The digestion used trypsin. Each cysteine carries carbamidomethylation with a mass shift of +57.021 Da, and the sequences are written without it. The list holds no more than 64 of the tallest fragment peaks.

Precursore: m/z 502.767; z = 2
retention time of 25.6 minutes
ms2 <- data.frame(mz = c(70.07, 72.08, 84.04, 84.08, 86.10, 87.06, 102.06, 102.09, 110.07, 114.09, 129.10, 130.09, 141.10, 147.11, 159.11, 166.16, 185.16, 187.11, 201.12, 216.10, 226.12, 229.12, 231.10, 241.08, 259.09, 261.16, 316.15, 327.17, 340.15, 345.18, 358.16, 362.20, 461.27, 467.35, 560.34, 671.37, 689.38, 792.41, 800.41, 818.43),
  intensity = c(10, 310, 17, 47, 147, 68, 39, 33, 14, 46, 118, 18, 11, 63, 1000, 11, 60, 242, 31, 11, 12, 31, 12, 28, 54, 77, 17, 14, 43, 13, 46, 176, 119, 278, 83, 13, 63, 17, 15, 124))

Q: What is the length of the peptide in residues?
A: The peptide is 9 residues long.

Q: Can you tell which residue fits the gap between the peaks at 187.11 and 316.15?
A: Taking the difference yields 129.04, in agreement with glutamate (E), residue mass 129.04.

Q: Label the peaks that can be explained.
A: 147.11 y1 +K; 261.16 y2 +N; 362.20 y3 +T; 461.27 y4 +V; 560.34 y5 +V; 689.38 y6 +E; 818.43 y7 +E; 187.11 b2 +SV; 316.15 b3 +E; 129.10 y1-H2O; 130.09 y1-NH3; 345.18 y3-NH3; 671.37 y6-H2O; 800.41 y7-H2O; 159.11 a2; 201.12 internal VT; 216.10 internal TN; 229.12 internal VE; 231.10 internal EE-CO; 241.08 internal EE-H2O; 259.09 internal EE; 340.15 internal VEE-H2O; 358.16 internal VEE; 72.08 imm V; 84.04 imm E-H2O; 84.08 imm K-NH3; 87.06 imm N; 102.06 imm E

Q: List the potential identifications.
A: SVEEVVTNK
Estimated confidence: confident

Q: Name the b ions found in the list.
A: b2 and b3.